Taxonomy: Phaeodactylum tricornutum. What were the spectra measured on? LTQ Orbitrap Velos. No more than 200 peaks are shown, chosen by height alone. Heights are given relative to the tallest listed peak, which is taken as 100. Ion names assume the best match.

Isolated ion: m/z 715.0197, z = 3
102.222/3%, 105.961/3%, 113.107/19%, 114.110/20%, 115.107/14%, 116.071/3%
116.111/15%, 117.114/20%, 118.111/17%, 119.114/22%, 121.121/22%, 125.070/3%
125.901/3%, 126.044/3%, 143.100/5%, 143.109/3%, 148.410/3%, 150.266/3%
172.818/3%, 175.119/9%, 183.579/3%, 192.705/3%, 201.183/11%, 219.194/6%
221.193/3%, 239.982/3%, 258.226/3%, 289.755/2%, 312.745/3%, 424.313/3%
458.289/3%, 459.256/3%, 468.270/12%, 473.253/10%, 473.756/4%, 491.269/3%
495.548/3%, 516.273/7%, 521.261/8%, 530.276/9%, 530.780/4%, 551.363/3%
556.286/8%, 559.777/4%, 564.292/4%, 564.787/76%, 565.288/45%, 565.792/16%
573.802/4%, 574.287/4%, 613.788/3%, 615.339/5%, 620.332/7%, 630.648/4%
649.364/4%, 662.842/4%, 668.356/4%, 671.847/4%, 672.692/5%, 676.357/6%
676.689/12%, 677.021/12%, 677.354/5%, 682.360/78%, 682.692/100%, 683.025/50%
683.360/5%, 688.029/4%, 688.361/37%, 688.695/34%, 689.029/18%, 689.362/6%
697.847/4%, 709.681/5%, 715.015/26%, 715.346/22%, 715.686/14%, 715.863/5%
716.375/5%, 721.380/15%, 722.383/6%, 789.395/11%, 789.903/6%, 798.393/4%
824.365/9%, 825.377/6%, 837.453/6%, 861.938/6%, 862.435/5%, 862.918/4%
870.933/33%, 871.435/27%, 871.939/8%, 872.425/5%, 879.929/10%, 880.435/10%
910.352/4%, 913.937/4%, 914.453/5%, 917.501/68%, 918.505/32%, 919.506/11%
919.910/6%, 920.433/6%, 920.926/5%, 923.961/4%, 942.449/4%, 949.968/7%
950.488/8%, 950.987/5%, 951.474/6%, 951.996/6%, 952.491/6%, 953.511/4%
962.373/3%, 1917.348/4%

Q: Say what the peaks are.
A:
mz,ion
175.119,y1
521.261,y5
620.332,y6
721.380,y7
917.501,y9
459.256,y9 2+
468.270,b1
615.339,b2
789.395,b4
473.253,b5 2+
530.276,b6 2+
613.788,b7 2+
564.787,b7-H3PO4 2+
662.842,b9-H3PO4 2+
682.360,parent-H3PO4 3+
715.015,parent 3+
113.107,reporter ion
114.110,reporter ion
115.107,reporter ion
116.111,reporter ion
117.114,reporter ion
118.111,reporter ion
119.114,reporter ion
121.121,reporter ion
473.756,b5 2+ isotope
530.780,b6 2+ isotope
565.288,b7-H3PO4 2+ isotope
565.792,b7-H3PO4 2+ 2nd isotope
682.692,parent-H3PO4 3+ isotope
683.025,parent-H3PO4 3+ 2nd isotope
683.360,parent-H3PO4 3+ 3rd isotope
715.346,parent 3+ isotope
715.686,parent 3+ 2nd isotope
722.383,y7 isotope
918.505,y9 isotope
919.506,y9 2nd isotope

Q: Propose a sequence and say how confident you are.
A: [iTRAQ8plex]-YFSSRNS[Phospho]PVTVTGSTR 0.98

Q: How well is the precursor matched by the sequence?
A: Calculation gives m/z 715.0211, hence an error of -1.9 ppm.